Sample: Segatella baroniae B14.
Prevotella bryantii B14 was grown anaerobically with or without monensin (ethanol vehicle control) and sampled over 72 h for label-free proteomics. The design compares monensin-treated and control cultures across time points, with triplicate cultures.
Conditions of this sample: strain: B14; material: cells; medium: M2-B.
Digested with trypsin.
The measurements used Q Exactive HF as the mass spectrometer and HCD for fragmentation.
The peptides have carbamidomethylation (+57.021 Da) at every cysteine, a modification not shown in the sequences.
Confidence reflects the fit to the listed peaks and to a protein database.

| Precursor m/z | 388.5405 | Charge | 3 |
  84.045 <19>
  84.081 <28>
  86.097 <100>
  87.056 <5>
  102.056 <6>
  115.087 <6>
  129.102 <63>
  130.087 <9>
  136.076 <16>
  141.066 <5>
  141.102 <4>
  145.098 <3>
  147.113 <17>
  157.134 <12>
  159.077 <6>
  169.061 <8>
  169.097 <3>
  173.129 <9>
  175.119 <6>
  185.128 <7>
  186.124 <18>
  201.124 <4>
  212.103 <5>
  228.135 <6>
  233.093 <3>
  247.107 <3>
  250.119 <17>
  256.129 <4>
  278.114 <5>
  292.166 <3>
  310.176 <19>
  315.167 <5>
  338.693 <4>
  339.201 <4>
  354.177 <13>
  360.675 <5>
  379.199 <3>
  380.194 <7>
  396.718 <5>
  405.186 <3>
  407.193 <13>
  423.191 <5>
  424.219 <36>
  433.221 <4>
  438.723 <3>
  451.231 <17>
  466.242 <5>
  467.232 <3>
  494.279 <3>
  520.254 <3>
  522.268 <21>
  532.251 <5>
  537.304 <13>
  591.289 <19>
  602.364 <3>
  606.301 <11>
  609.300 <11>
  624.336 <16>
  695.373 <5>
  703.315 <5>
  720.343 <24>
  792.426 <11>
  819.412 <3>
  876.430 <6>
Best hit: EGGKPASINYK
Assignment confidence: near certain
Mass error: +1.2 ppm; Source protein: Uncharacterized protein (PBR_1811, D8DUR0); Residues: 72-82; Species: Segatella baroniae
Explained peaks: y1 147.113, y2 310.176, y3 424.219, y4 537.304, y5 624.336, y6 695.373, y7 792.426, y7²⁺ 396.718, y1-H2O 129.102, y1-NH3 130.087, y2-H2O 292.166, y3-NH3 407.193, b2-H2O 169.061, b4-H2O 354.177, b5-H2O 451.231, b6-H2O 522.268, b7-H2O 609.300, a1 102.056, a2 159.077, internal PA-CO 141.102, internal PA 169.097, internal SI-CO 173.129, internal GK 186.124, internal SI 201.124, internal IN 228.135, internal NY-CO 250.119, internal PAS 256.129, internal NY 278.114, internal SIN 315.167, Imm-E-H2O 84.045, Imm-K-NH3 84.081, Imm-L/I 86.097, Imm-N 87.056, Imm-Y 136.076